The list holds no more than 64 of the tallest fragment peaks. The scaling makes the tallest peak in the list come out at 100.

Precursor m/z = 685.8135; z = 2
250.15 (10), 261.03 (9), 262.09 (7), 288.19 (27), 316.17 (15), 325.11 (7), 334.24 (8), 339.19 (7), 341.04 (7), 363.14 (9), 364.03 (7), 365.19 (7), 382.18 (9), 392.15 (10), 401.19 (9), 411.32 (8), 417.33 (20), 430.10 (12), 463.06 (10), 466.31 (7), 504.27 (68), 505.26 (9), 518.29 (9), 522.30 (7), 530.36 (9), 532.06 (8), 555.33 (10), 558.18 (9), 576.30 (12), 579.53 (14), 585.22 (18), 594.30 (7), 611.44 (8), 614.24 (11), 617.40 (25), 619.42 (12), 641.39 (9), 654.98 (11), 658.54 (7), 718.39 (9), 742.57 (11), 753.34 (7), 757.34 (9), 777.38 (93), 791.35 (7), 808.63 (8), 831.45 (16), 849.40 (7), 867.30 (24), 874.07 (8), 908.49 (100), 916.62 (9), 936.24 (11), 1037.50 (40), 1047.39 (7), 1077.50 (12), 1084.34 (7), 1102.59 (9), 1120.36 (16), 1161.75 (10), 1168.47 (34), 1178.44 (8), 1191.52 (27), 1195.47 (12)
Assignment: TTMEMC[Carbamidomethyl]LSELR [confident, 99%]
Modified residues: carbamidomethylation on C6
Molecular formula: C54H95N15O20S3
Theoretical neutral mass: 1369.6040 Da
Precursor mass error: +6.2 ppm
Explained intensity: 51%
Bond coverage: 8 of 10
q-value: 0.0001
From protein: Ubiquitin-conjugating enzyme family protein (CGC20_16875, A0A3S5H6Q3)
Position in protein: 108-118
Organism: Leishmania donovani
Order not shown by the fragments: L10-R11
Ions assigned:
250.15 10 none
261.03 9 none
262.09 7 none
288.19 27 y2
316.17 15 b3-H2O
325.11 7 none
334.24 8 b3
339.19 7 none
341.04 7 none
363.14 9 none
364.03 7 none
365.19 7 none
382.18 9 none
392.15 10 none
401.19 9 none
411.32 8 none
417.33 20 y3
430.10 12 none
463.06 10 b4
466.31 7 none
504.27 68 y4
505.26 9 y4+i
518.29 9 none
522.30 7 none
530.36 9 none
532.06 8 none
555.33 10 none
558.18 9 none
576.30 12 none
579.53 14 none
585.22 18 none
594.30 7 b5
611.44 8 none
614.24 11 none
617.40 25 y5
619.42 12 none
641.39 9 none
654.98 11 none
658.54 7 none
718.39 9 none
742.57 11 none
753.34 7 none
757.34 9 none
777.38 93 y6
791.35 7 none
808.63 8 none
831.45 16 none
849.40 7 b7-H2O
867.30 24 b7
874.07 8 none
908.49 100 y7
916.62 9 none
936.24 11 none
1037.50 40 y8
1047.39 7 none
1077.50 12 none
1084.34 7 none
1102.59 9 none
1120.36 16 none
1161.75 10 none
1168.47 34 y9
1178.44 8 b10-H2O
1191.52 27 none
1195.47 12 none

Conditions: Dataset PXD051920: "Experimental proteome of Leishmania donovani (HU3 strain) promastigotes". The sample was obtained from Leishmania donovani. Sample details: strain: HU3; material: promastigote cells; time: mid-logarithmic growth phase; medium: RPMI with 10% fetal bovine serum and hemin. The peptides result from digestion with trypsin. The mass spectrometer was LTQ Orbitrap Velos. MS2 resolution: low (0.5 m/z tolerance).